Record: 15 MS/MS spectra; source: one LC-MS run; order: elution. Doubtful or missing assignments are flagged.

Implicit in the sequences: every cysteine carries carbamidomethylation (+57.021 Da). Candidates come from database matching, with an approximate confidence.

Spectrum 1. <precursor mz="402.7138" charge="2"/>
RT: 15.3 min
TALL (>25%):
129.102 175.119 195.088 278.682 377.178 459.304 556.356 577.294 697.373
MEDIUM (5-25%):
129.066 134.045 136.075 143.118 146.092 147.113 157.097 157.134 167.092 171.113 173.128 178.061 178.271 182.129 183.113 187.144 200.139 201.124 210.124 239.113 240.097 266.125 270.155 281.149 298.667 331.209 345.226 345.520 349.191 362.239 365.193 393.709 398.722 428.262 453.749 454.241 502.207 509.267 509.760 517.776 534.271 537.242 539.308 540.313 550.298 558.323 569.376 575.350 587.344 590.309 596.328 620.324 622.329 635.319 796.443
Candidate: QVSLSDR (85%)
Peak annotations:
y1 175.119
a2 200.139
b2-18 210.124
y3 377.178
precursor-18^2 393.709
y5 577.294
Apparently also in the isolation window: GVQQVTGHGGLR/3 at m/z 403.55, with b2 157.097, y3 345.226, y5 539.308, y6 596.328, y7 697.373, y8 796.443

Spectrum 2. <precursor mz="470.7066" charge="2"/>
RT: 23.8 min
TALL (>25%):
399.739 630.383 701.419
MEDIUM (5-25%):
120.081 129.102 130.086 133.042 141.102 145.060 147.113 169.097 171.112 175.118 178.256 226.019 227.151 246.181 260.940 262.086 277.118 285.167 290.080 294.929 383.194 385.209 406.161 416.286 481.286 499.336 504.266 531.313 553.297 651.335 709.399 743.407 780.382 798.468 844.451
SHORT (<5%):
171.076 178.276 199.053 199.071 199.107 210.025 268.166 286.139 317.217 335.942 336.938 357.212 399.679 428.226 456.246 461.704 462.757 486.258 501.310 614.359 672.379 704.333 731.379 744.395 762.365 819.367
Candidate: CEFEEVK (99%)
Peak annotations:
imm F 120.081
y1-18 129.102
y1-17 130.086
a1 133.042
y1 147.113
y2 246.181
a2 262.086
b2 290.080
y3-18 357.212
internal EFE 406.161
precursor-18^2 461.704
y4-18 486.258
y4 504.266
y5 651.335
y6-18 762.365
y6 780.382

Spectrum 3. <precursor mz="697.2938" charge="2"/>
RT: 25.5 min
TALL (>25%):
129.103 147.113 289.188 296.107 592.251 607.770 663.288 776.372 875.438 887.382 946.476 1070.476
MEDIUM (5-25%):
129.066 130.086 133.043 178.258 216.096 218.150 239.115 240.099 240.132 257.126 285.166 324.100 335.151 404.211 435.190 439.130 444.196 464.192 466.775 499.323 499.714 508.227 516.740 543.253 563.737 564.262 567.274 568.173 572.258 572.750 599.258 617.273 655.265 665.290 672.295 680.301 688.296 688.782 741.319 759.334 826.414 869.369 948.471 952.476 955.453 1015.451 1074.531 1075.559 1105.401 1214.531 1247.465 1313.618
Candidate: CYDEKMYDAAK (99%)
Peak annotations:
y1-18 129.103
y1-17 130.086
a1 133.043
y1 147.113
y2 218.150
y3 289.188
a2 296.107
b2 324.100
y4 404.211
b3 439.130
y5 567.274
b4 568.173
y10^2 617.273
y6-18 680.301
precursor-18^2 688.296
precursor-17^2 688.782
y7 826.414
y8 955.453
y9 1070.476
b8 1105.401
b10 1247.465

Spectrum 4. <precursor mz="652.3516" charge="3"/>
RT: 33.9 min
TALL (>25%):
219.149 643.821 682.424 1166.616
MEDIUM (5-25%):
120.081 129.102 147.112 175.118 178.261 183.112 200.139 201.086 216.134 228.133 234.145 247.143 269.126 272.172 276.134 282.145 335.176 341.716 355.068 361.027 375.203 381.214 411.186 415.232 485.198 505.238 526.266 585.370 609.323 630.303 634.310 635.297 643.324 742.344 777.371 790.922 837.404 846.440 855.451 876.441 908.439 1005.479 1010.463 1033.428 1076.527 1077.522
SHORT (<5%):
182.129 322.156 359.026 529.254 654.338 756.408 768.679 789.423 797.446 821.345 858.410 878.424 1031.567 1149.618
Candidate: VFQASKQPGNTDPPTVIR (90%)
Peak annotations:
imm F 120.081
y1 175.118
a2 219.149
b2 247.143
internal PGN 269.126
y6^2 341.716
b3 375.203
internal TDPP 411.186
internal QASK 415.232
internal PGNTD 485.198
y5 585.370
y6 682.424
b7 789.423
y15^2 790.922
y7 797.446
y16-17^2 846.440
y11 1166.616

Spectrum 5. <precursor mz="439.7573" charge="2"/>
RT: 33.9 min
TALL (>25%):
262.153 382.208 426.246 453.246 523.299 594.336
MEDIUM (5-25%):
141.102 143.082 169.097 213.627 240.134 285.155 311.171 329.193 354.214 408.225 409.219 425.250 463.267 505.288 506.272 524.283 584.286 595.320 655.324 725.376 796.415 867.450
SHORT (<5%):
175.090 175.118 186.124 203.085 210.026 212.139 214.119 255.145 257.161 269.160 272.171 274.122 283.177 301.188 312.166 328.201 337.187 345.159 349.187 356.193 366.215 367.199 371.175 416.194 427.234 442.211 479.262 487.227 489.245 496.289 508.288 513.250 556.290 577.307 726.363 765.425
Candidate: LKEVFSR (90%)
Peak annotations:
y1 175.118
y2 262.153
y3 409.219
y4 508.288
y6 765.425

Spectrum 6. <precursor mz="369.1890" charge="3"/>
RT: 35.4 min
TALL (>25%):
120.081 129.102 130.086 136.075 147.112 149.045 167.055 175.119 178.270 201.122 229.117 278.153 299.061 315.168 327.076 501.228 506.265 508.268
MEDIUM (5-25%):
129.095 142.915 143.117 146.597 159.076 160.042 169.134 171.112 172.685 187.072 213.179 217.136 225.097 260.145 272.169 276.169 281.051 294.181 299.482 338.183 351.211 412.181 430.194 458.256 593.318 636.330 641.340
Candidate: DAKDAVDLMK (99%)
Peak annotations:
y1-18 129.102
y1-17 130.086
y1 147.112
a2 159.076
b2 187.072
y2-18 260.145
y2 278.153
b3 315.168
b4-18 412.181
b4 430.194
b5 501.228
y4 506.265

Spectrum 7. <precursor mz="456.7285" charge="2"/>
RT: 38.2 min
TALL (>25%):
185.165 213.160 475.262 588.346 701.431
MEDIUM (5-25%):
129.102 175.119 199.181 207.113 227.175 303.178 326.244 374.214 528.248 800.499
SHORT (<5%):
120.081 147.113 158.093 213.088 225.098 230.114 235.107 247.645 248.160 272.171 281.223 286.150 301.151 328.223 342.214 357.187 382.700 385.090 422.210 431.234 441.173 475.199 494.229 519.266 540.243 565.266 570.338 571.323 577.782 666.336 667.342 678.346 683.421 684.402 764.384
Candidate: SFIAMDTK (90%)
Peak annotations:
imm F 120.081
y1-18 129.102
y1 147.113
a2 207.113
b2 235.107
y2 248.160
y4 494.229
y5 565.266
y6 678.346
Apparently also in the isolation window: LVIITAGAR/2 at m/z 457.29, with y1 175.119, b2 213.160, y3 303.178, b3 326.244, y4 374.214, y5 475.262, y6 588.346, y7 701.431, y8 800.499

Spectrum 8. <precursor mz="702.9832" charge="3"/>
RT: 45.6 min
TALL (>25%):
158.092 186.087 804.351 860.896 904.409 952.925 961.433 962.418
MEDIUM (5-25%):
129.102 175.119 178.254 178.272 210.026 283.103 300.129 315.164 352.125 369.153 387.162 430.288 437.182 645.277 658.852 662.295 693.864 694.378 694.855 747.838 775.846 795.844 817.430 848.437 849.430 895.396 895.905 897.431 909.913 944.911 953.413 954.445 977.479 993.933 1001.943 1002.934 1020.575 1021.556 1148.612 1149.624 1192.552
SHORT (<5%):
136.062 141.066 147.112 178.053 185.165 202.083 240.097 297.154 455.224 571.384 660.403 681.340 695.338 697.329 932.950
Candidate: NANSLGGGFHCWTCDVRR (90%)
Peak annotations:
a2 158.092
y1 175.119
b2 186.087
internal NS 202.083
b3-17 283.103
internal NSL-18 297.154
b3 300.129
internal NSL 315.164
b4-18 369.153
b4 387.162
y3 430.288
y12^2 775.846
y13-17^2 795.844
y13^2 804.351
y14^2 860.896
y15-18^2 895.396
y15-17^2 895.905
y15^2 904.409
y16-17^2 952.925
y16^2 961.433

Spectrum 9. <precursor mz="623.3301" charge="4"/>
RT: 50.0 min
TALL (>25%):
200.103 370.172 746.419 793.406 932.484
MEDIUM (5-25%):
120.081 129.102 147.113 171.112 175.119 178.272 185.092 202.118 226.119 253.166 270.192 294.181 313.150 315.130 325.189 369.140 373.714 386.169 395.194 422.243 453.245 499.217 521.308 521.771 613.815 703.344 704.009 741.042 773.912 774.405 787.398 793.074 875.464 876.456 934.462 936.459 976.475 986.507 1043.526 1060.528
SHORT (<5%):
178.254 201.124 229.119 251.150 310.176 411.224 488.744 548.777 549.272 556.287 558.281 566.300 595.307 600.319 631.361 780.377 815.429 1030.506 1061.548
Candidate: LGVLHVGQKLEEQDEFEKTYK (90%)
Peak annotations:
imm F 120.081
y1-18 129.102
y1 147.113
b2 171.112
y2 310.176
y3 411.224
y4-18 521.308
y17^3 703.344
y18^3 741.042
b14^2 773.912
y20^3 793.074
y20^3 iso1 793.406
y6 815.429
y15^2 936.459

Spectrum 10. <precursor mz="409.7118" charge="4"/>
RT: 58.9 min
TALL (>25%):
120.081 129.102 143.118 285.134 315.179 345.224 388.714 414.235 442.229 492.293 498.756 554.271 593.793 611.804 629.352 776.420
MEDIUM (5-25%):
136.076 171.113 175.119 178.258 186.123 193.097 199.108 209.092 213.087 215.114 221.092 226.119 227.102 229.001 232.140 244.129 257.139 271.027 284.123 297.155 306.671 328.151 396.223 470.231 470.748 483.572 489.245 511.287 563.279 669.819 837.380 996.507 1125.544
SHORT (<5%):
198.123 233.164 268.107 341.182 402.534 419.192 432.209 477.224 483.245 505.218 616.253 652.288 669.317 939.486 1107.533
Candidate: GIKDPEGYFHFIGR (99%)
Peak annotations:
imm F 120.081
imm Y 136.076
a2 143.118
b2 171.113
y1 175.119
internal GY-28 193.097
b4-17^2 199.108
internal PE-18 209.092
internal DP 213.087
y2-17 215.114
internal GY 221.092
internal PE 227.102
y2 232.140
internal KD 244.129
internal FH-28 257.139
internal PEG 284.123
internal FH 285.134
y5^2 315.179
internal KDP 341.182
y3 345.224
y6^2 388.714
b4-18 396.223
b4 414.235
y12^3 489.245
y4 492.293
y8^2 498.756
internal GYFH 505.218
b5 511.287
y9-18^2 554.271
y9^2 563.279
y10^2 611.804
y5 629.352
y11^2 669.317
y11^2 iso1 669.819
y6 776.420
y7 939.486
y8 996.507
y9-18 1107.533
y9 1125.544

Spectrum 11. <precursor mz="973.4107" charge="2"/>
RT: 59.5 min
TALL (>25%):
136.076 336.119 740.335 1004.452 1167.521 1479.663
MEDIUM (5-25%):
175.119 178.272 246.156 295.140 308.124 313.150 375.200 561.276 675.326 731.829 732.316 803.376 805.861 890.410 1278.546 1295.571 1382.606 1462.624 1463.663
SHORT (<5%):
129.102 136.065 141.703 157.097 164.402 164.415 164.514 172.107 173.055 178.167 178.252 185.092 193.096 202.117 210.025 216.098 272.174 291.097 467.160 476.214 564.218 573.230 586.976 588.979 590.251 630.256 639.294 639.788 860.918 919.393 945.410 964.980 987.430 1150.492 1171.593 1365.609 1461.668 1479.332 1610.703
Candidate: DGYMPSQYNSQNWEAR (99%)
Peak annotations:
imm Y 136.076
internal PS-28 157.097
b2 173.055
y1 175.119
internal PS 185.092
internal SQ 216.098
y2 246.156
internal PSQ-18 295.140
a3 308.124
internal PSQ 313.150
b3 336.119
y3 375.200
b4 467.160
internal PSQY 476.214
y4 561.276
b5 564.218
y10-18^2 639.294
y10-17^2 639.788
y5 675.326
y12-17^2 731.829
y12^2 740.335
y6 803.376
y13^2 805.861
y7 890.410
y8-17 987.430
y8 1004.452
y9-17 1150.492
y9 1167.521
y10-17 1278.546
y10 1295.571
y11 1382.606
y12-18 1461.668
y12-17 1462.624
y12 1479.663
y13 1610.703

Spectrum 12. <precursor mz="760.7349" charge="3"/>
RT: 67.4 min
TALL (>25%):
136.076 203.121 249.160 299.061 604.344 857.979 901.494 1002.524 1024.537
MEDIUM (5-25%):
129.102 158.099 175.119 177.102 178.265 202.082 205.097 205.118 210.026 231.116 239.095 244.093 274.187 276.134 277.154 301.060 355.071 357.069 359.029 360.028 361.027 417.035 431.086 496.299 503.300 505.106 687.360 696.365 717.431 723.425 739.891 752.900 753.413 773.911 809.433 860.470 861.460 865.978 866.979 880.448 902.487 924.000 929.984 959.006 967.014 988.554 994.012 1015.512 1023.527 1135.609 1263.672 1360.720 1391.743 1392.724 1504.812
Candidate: YISDSPILQQFQHNIHLAR (99%)
Peak annotations:
imm Y 136.076
y1 175.119
a2 249.160
internal QF 276.134
b2 277.154
y4 496.299
y11^2 696.365
y6 723.425
y14^2 857.979
y15^2 901.494
y16^2 959.006
y17-17^2 994.012
y17^2 1002.524
y9 1135.609
y10 1263.672
y12 1504.812

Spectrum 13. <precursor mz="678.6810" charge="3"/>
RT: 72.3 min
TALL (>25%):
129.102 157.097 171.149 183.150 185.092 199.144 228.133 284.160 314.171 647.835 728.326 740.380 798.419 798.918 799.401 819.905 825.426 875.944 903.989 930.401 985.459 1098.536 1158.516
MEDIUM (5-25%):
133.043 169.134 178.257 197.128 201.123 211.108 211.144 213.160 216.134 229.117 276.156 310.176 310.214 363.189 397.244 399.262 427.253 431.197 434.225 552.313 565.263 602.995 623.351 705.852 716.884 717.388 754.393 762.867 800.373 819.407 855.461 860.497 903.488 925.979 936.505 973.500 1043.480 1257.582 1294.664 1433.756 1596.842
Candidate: SPVLLDDPVLCAMANKYK (99%)
Peak annotations:
y1-18 129.102
imm C(cam) 133.043
a2 157.097
b2 185.092
b3 284.160
y2 310.176
internal PVL 310.214
b4 397.244
y4 552.313
y5 623.351
y11^2 647.835
b7 740.380
y6 754.393
y13^2 762.867
y14^2 819.407
y14^2 iso1 819.905
y7 825.426
y15^2 875.944
b9 936.505
y8 985.459
y9 1098.536
y11 1294.664
Apparently also in the isolation window: VVDLMAYMASKE/2 at m/z 678.83, with b2 199.144, y2 276.156, b3 314.171, y3 363.189, b4 427.253, y4 434.225, y5 565.263, y6 728.326, y8 930.401, y10 1158.516, y11 1257.582

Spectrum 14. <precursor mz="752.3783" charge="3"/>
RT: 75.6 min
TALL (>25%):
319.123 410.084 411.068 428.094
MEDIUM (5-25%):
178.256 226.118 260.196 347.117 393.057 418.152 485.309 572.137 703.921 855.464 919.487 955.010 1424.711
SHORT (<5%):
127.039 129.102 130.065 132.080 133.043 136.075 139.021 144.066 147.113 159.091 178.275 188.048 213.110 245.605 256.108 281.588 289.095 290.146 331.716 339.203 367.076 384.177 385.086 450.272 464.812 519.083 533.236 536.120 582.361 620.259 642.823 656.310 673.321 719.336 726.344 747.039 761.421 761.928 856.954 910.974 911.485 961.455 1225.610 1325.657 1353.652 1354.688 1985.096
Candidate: CWAQGMDGWRPLQAIPQLK (99%)
Peak annotations:
y1-18 129.102
a1 133.043
y1 147.113
imm W 159.091
y2 260.196
a2 319.123
internal PLQ 339.203
b2 347.117
b3 418.152
y4 485.309
y10^2 582.361
y12^2 703.921
y13^2 761.421
y13^2 iso1 761.928
y15^2 855.464
y16-17^2 910.974
y16^2 919.487
y17^2 955.010

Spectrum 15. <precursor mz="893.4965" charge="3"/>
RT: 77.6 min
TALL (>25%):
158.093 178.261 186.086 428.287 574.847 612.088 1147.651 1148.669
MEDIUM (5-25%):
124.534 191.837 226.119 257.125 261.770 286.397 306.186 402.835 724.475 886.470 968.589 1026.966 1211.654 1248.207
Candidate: NAAENMLEILGFKVPQAQPAKPALK (60%)
Peak annotations:
a2 158.093
b2 186.086
b3 257.125
y4 428.287
y11^2 574.847
y7 724.475
y11 1148.669

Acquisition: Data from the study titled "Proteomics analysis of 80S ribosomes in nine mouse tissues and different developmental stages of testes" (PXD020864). The material is from Mus musculus. Sample conditions: material: kidney; time: adult; extract: 80S ribosome (monosome) proteins. Proteins were digested with trypsin. MS/MS on Orbitrap Fusion Lumos, fragmentation by HCD.